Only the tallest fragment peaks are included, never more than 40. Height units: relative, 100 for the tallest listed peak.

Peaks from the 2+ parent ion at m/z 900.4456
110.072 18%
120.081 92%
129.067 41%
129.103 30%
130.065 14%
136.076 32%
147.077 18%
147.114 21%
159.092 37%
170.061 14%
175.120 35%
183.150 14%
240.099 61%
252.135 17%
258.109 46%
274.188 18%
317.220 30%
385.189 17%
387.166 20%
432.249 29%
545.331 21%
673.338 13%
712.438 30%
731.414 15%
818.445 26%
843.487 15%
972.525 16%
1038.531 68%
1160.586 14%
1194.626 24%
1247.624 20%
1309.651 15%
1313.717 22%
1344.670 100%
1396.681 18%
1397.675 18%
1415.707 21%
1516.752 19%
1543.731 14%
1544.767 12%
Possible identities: {"WPTAPSGMEMPLVEVR": 0.99}
Calculated mass: 1798.8746 Da | Matched intensity: 33% | Measured neutral mass: 1798.877 Da | Residues the ladder does not order: W1-P2, G7-M8, P11-V13
Marked peaks:
y12 1344.670
W immonium 159.092
y1 175.120
y6 712.438
y13 1415.707
y11 1247.624
y14 1516.752
y2 274.188
b13 1397.675
b3 385.189
y8 972.525
y7 843.487
y10 1160.586
Likely co-fragmented peptide: EQFSDGVGYSWIDGLK [z=2] - y1 147.114, b2 258.109, y3 317.220, y4 432.249, y5 545.331, y6 731.414, y7 818.445, y9 1038.531, y11 1194.626, y12 1309.651, y13 1396.681

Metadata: The protein sample was treated with trypsin for digestion. Fragmentation used: HCD.